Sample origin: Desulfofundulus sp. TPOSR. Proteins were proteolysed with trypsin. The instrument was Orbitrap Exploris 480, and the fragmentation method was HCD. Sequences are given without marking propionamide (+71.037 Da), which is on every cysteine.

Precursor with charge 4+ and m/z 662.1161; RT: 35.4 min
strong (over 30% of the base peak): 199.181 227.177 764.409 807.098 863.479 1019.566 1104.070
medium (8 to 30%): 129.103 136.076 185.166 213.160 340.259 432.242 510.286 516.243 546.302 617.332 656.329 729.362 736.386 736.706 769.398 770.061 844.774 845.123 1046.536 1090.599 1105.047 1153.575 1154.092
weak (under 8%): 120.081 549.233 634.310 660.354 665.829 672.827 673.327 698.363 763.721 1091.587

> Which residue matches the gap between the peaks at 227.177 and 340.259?
The two peaks differ by 113.082; this matches leucine or isoleucine (L/I), residue mass 113.084.

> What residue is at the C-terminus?
Residue: lysine (K).

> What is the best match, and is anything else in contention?
IIIVDTTLRDGEQTAGVVFANREK
Confidence: 0.99
Runners-up: n/a

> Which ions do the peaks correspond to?
120.08 immonium F, 129.10 y_1-H2O, 185.17 internal IV-CO, 199.18 a_2, 213.16 internal IV, 227.18 b_2, 340.26 b_3, 432.24 y_7(2+), 510.29 y_9(2+), 546.30 y_4, 617.33 y_5, 660.35 y_12(2+), 736.39 y_20(3+), 764.41 y_6, 769.40 y_21(3+), 807.10 y_22(3+), 844.77 y_23(3+), 863.48 y_7, 1019.57 y_9, 1046.54 y_19(2+), 1090.60 y_10, 1104.07 y_20(2+), 1153.58 y_21(2+)